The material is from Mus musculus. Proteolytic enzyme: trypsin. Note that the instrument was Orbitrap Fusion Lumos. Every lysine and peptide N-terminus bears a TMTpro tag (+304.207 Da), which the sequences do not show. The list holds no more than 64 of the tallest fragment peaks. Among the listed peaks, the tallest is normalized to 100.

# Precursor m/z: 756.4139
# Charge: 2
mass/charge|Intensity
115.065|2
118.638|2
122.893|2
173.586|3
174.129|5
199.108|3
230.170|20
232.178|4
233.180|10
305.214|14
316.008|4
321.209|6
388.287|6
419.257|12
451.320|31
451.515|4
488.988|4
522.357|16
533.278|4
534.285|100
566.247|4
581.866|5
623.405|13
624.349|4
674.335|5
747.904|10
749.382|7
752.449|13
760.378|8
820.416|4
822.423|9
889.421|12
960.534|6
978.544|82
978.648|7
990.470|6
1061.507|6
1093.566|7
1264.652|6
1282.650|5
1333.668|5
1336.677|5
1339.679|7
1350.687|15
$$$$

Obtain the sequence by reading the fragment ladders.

A precursor at m/z 756.4139 with charge 2+ means a neutral mass of 1510.813 Da.

The y ladder begins at 19.018 (water plus a proton) and is read from the C-terminus:
y1 451.320: +432.302 = K(+304.21)
y2 522.357: +71.037 = A
y3 623.405: +101.048 = T
y4 752.449: +129.044 = E
y6 978.544: +226.095 = a gap that may be E + P (this step gives no order)
y7 1093.566: +115.022 = D
Mass difference, last y ion to MH+: 418.25 = N with the terminal +304.21

b ladder (N-terminus first), start = proton (1.007):
b1 419.257: +418.250 = N with the terminal +304.21
b2 534.285: +115.028 = D
b4 760.378: +226.093 = a gap that may be E + P (this step gives no order)
b5 889.421: +129.043 = E
b6 990.470: +101.049 = T
b7 1061.507: +71.037 = A
Step from the last b ion to MH+ less water: 432.30 = K(+304.21)

Together the steps give ND<226.093>ETAK, with each open stretch written as its mass.

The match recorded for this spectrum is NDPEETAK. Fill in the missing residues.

226.093: PE, 226.095 by calculation
Peptide mass: 1510.812 Da (calculated).

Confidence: 0.99
Peak assignments: intact tag at 305.214; b1 at 419.257; y1 at 451.320; y2 at 522.357; b2 at 534.285; y3 at 623.405; p-NH3++ at 747.904; y4 at 752.449; b4 at 760.378; b5 at 889.421; y6-H2O at 960.534; y6 at 978.544; b6 at 990.470; b7 at 1061.507; y7 at 1093.566